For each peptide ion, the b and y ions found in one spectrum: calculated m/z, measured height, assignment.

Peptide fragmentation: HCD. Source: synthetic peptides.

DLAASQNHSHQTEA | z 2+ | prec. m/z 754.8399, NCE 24
229.12; 100 "b2" / 300.16; 180 "b3" / 320.15; 70 "y3" / 371.19; 80 "b4" / 448.20; 80 "y4" /
458.22; 30 "b5" / 531.24; 20 "b10(2+)" / 569.75; 100 "y10(2+)" / 585.26; 40 "y5" / 586.28; 30 "b6" /
595.27; 360 "b11(2+)" / 605.27; 200 "y11(2+)" / 640.78; 270 "y12(2+)" / 645.79; 450 "b12(2+)" / 672.29; 60 "y6" /
697.33; 140 "y13(2+)" / 700.33; 20 "b7" / 710.32; 999 "b13(2+)" / 809.35; 70 "y7" / 837.38; 60 "b8" /
923.40; 50 "y8" / 924.42; 40 "b9" / 1051.46; 30 "y9" / 1061.48; 100 "b10" / 1138.49; 120 "y10" /
1189.53; 60 "b11" / 1209.52; 60 "y11" / 1280.56; 30 "y12"

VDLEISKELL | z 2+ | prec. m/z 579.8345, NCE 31
132.10; 779 "y1" / 215.10; 939 "b2" / 245.19; 450 "y2" / 328.19; 529 "b3" / 457.23; 480 "b4" /
502.32; 300 "y4" / 570.31; 180 "b5" / 589.36; 969 "y5" / 702.44; 999 "y6" / 831.48; 779 "y7" /
944.57; 490 "y8" / 1027.57; 310 "b9" / 1059.59; 390 "y9"

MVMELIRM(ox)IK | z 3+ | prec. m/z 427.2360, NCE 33
147.11; 519 "y1" / 204.12; 150 "y3(2+)" / 231.12; 340 "b2" / 260.20; 100 "y2" / 395.25; 170 "y6(2+)" /
407.23; 60 "y3" / 459.78; 250 "y7(2+)" / 525.30; 999 "y8(2+)" / 563.33; 150 "y4" / 574.83; 370 "y9(2+)" /
676.42; 200 "y5" / 789.50; 290 "y6" / 918.54; 330 "y7" / 1049.58; 70 "y8"

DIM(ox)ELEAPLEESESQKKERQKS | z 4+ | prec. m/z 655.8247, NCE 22
229.12; 205 "b2" / 376.15; 154 "b3" / 505.20; 102 "b4" / 601.65; 384 "y15(3+)" / 618.28; 77 "b5" /
625.33; 205 "y16(3+)" / 667.85; 77 "y11(2+)" / 668.34; 410 "y17(3+)" / 706.03; 282 "y18(3+)" / 732.38; 102 "y12(2+)" /
747.32; 77 "b6" / 749.05; 307 "y19(3+)" / 796.90; 179 "y13(2+)" / 798.06; 999 "y20(3+)" / 818.36; 77 "b7" /
839.08; 128 "b21(3+)" / 853.44; 51 "y14(2+)" / 901.97; 230 "y15(2+)" / 937.48; 102 "y16(2+)" / 1002.01; 77 "y17(2+)" /
1058.55; 51 "y18(2+)"

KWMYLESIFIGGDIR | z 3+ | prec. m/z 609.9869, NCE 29
175.12; 60 "y1" / 288.20; 250 "y2" / 315.68; 60 "y6(2+)" / 389.22; 20 "y7(2+)" / 446.22; 20 "b3" /
460.25; 90 "y4" / 469.73; 20 "b7(2+)" / 517.27; 779 "y5" / 610.34; 999 "y11(2+)" / 630.36; 330 "y6" /
722.37; 80 "b5" / 777.43; 330 "y7" / 938.44; 170 "b7" / 977.54; 60 "y9" / 1051.53; 190 "b8" /
1198.60; 140 "b9"

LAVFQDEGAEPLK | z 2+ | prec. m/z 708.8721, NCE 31
147.11; 270 "y1" / 185.13; 889 "b2" / 260.20; 100 "y2" / 284.20; 450 "b3" / 357.25; 999 "y3" /
431.27; 50 "b4" / 486.29; 120 "y4" / 493.74; 40 "y9(2+)" / 557.33; 60 "y5" / 567.28; 130 "y10(2+)" /
614.35; 240 "y6" / 616.81; 20 "y11(2+)" / 652.33; 10 "y12(2+)" / 674.35; 30 "b6" / 743.39; 170 "y7" /
803.39; 10 "b7" / 858.42; 470 "y8" / 860.41; 10 "b8" / 931.45; 20 "b9" / 986.48; 280 "y9" /
1060.49; 20 "b10" / 1133.55; 460 "y10" / 1232.62; 130 "y11" / 1303.65; 40 "y12"

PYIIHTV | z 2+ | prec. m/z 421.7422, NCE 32
110.07; 420 "imm H" / 118.09; 999 "y1" / 219.13; 70 "y2" / 261.12; 280 "b2" / 312.68; 170 "b5(2+)" /
356.19; 400 "y3" / 363.20; 50 "b6(2+)" / 374.21; 220 "b3" / 469.28; 110 "y4" / 487.29; 60 "b4" /
582.36; 90 "y5" / 745.42; 140 "y6"

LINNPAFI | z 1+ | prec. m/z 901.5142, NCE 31
227.18; 190 "b2" / 279.17; 559 "y2" / 341.22; 260 "b3" / 350.21; 60 "y3" / 447.26; 999 "y4" /
455.26; 310 "b4" / 552.31; 130 "b5" / 561.30; 170 "y5" / 623.35; 180 "b6" / 770.42; 140 "b7"

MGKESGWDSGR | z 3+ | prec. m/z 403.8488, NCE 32
175.12; 240 "y1" / 189.07; 20 "b2" / 232.14; 160 "y2" / 317.16; 20 "b3" / 319.17; 969 "y3" /
434.20; 999 "y4" / 446.21; 20 "b4" / 511.24; 50 "y9(2+)" / 533.24; 20 "b5" / 539.75; 100 "y10(2+)" /
590.26; 50 "b6" / 620.28; 90 "y5" / 677.30; 160 "y6" / 764.33; 320 "y7" / 893.37; 320 "y8"